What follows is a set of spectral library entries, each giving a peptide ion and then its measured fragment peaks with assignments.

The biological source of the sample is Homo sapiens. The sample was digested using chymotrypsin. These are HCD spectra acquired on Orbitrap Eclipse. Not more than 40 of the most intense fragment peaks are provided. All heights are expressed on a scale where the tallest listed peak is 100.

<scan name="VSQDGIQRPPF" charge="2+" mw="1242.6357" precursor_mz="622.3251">
<mass_to_charge>120.081 129.102 136.075 157.133 159.113 181.562 185.128 187.107 188.071 200.139 215.102 216.099 242.149 244.093 263.139 331.126 360.192 455.274 478.797 516.294 520.271 538.260 570.297 627.329 644.353 676.417 757.436 814.458 828.484 829.486 884.461 929.484 956.582 957.571 966.533 984.579 1040.519 1057.543 1126.554 1144.568</mass_to_charge>
<y>16.47 71.24 7.95 18.41 12.48 17.74 9.78 31.37 7.68 22.97 16.31 20.35 9.55 11.71 18.73 17.97 52.88 10.94 9.36 38.65 29.91 8.63 11.94 10.18 77.15 19.23 16.91 93.80 30.15 63.18 19.57 100.00 12.22 9.33 7.71 13.88 15.65 19.32 8.39 23.43</y>
<ion>"imm F" "" "" "" "a2" "" "" "b2" "" "" "" "internal SQ" "internal IQ" "internal QD" "y2" "internal SQD" "y3" "internal GIQR" "" "y4" "y9-H2O++" "" "" "y5-NH3" "y5" "" "y6" "y7" "" "" "b8" "y8" "" "" "" "" "y9-NH3" "y9" "y10-H2O" "y10"</ion>
</scan>
Conf.: 99%

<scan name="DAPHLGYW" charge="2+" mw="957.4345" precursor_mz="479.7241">
<mass_to_charge>120.081 129.102 132.102 136.075 159.076 159.092 166.086 169.133 171.113 173.128 185.165 187.071 188.071 197.128 199.108 201.124 205.097 215.140 217.083 217.137 223.155 235.119 251.151 258.092 263.141 267.135 336.169 348.204 385.219 405.228 421.186 529.284 534.270 540.297 568.294 591.294 713.423 726.366 754.363 772.386</mass_to_charge>
<y>31.69 45.87 11.99 20.12 48.78 30.74 23.43 20.06 18.76 7.90 8.36 11.42 100.00 8.86 9.54 9.06 37.11 8.56 7.28 19.93 7.79 48.12 10.51 10.82 7.77 7.23 8.49 13.59 9.26 11.30 10.93 9.63 9.19 15.26 15.33 22.02 14.95 15.87 11.05 16.06</y>
<ion>"" "" "" "imm Y" "a2" "imm W" "" "" "" "" "" "b2" "" "" "" "" "y1" "" "" "" "" "" "" "" "" "" "" "internal PHL" "" "internal PHLG" "b4" "" "b5" "" "internal PHLGY" "b6" "" "a7" "b7" "y6"</ion>
</scan>
Conf.: 99%

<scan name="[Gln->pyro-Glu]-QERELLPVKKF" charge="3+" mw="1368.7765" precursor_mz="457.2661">
<mass_to_charge>120.081 129.102 132.102 136.076 166.086 169.134 197.128 199.180 217.137 228.171 247.110 249.619 257.197 263.616 292.129 294.181 309.702 313.155 325.224 397.183 422.276 453.318 471.325 498.231 509.198 521.345 526.226 572.352 602.271 611.315 611.860 618.397 629.328 639.310 671.417 681.429 721.345 724.398 752.393 800.464</mass_to_charge>
<y>64.21 39.55 2.81 3.68 13.32 11.88 8.92 2.53 3.26 5.26 6.88 3.44 16.33 3.34 5.75 17.59 20.36 11.70 8.85 7.09 18.53 7.89 5.05 14.37 2.77 7.20 67.24 8.44 4.93 41.33 3.57 31.98 3.52 100.00 2.86 4.71 5.13 18.15 24.10 3.57</y>
<ion>"imm F" "" "" "" "y1" "internal PV-CO" "internal PV" "" "" "internal VK" "" "" "internal KK" "b4++" "" "y2" "y5++" "" "internal PVK" "b3" "y3" "internal PVKK" "" "a4" "b4-NH3" "y4" "b4" "" "" "a5" "" "y5" "" "b5" "" "" "" "a6" "b6" ""</ion>
</scan>
Conf.: 99%